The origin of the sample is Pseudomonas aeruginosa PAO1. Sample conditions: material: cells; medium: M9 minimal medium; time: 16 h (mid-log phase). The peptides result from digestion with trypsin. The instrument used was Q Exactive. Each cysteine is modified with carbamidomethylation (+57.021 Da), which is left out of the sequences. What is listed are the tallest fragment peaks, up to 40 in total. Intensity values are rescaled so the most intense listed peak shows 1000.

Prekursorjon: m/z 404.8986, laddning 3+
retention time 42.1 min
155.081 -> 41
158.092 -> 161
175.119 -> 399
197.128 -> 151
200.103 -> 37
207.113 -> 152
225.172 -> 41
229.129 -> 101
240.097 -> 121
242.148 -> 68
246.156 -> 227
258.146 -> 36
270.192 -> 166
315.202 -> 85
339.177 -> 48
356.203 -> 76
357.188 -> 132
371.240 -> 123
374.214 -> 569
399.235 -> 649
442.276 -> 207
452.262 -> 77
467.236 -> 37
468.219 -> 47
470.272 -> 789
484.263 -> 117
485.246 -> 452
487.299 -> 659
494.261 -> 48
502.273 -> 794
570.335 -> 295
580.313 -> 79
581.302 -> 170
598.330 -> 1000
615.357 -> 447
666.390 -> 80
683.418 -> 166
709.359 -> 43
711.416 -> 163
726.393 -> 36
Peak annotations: 175.119 [y1], 246.156 [y2], 374.214 [y3], 502.273 [y4], 615.357 [y5], 270.192 [b2], 399.235 [b3], 470.272 [b4], 598.330 [b5], 711.416 [b6], 158.092 [y1-NH3], 229.129 [y2-NH3], 356.203 [y3-H2O], 357.188 [y3-NH3], 484.263 [y4-H2O], 485.246 [y4-NH3], 726.393 [y6-NH3], 452.262 [b4-H2O], 581.302 [b5-NH3], 371.240 [a3], 442.276 [a4], 570.335 [a5], 683.418 [a6], 200.103 [AQ internal], 242.148 [QL internal]
Ranking: {"RLEAQLQQAR": 0.99}
Molecular formula: C50H89N19O16
Theoretical neutral mass: 1211.6735 Da
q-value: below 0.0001
Protein: Resistance-Nodulation-Cell Division (RND) multidrug efflux membrane fusion protein MexE (mexE, Q9I0Y9)
Protein positions: 106-115
Measured neutral mass: 1211.674 Da
Order not shown by the fragments: R1-L2